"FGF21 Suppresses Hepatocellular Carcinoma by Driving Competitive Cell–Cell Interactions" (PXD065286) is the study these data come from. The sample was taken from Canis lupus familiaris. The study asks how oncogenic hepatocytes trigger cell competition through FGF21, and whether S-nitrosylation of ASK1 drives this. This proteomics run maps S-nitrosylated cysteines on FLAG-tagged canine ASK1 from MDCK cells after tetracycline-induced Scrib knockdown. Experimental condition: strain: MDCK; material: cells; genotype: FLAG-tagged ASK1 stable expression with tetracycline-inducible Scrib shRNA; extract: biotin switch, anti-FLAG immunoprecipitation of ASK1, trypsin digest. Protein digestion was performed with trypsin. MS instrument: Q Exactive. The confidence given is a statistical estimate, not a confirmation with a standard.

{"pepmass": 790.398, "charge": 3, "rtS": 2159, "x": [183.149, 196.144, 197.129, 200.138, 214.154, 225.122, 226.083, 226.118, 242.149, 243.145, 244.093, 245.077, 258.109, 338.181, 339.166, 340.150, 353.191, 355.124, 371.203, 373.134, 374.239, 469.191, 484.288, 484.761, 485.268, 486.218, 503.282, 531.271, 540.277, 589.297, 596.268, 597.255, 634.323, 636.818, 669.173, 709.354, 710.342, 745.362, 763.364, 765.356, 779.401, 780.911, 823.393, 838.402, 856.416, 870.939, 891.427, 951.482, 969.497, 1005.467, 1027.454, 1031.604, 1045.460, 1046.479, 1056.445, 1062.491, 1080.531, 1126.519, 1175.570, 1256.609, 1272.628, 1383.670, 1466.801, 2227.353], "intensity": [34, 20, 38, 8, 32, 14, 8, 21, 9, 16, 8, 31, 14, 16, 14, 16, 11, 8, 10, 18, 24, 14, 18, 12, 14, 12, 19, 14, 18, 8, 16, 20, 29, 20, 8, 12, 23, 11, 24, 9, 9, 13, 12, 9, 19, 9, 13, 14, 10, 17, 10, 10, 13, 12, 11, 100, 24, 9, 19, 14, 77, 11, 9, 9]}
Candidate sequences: {"QLDEQLNKQPIGNQEMENLK": "near certain, 99%"}
Organism: Canis lupus
Order not fixed by the main ion series: Q1-L2, D3-E4, Q5-K8, N18-K20
Identified fragments:
374.239  y(3)
503.282  y(4)
634.323  y(5)
763.364  y(6)
891.427  y(7)
1005.467  y(8)
1062.491  y(9)
1175.570  y(10)
1272.628  y(11)
636.818  y(11)^2+
242.149  b(2)
486.218  b(4)
969.497  b(8)
485.268  y(4)-H2O
745.362  y(6)-H2O
1045.460  y(9)-NH3
1383.670  y(12)-NH3
225.122  b(2)-NH3
339.166  b(3)-H2O
340.150  b(3)-NH3
469.191  b(4)-NH3
596.268  b(5)-H2O
597.255  b(5)-NH3
709.354  b(6)-H2O
710.342  b(6)-NH3
823.393  b(7)-H2O
951.482  b(8)-H2O
1080.531  b(9)-NH3
540.277  b(9)-H2O^2+
589.297  b(10)-NH3^2+
214.154  a(2)
226.083  internal-EN-H2O
226.118  internal-QP
243.145  internal-NK
244.093  internal-EN
245.077  internal-DE
258.109  internal-EQ
355.124  internal-DEQ-H2O
371.203  internal-NKQ
373.134  internal-DEQ
484.288  internal-QLNK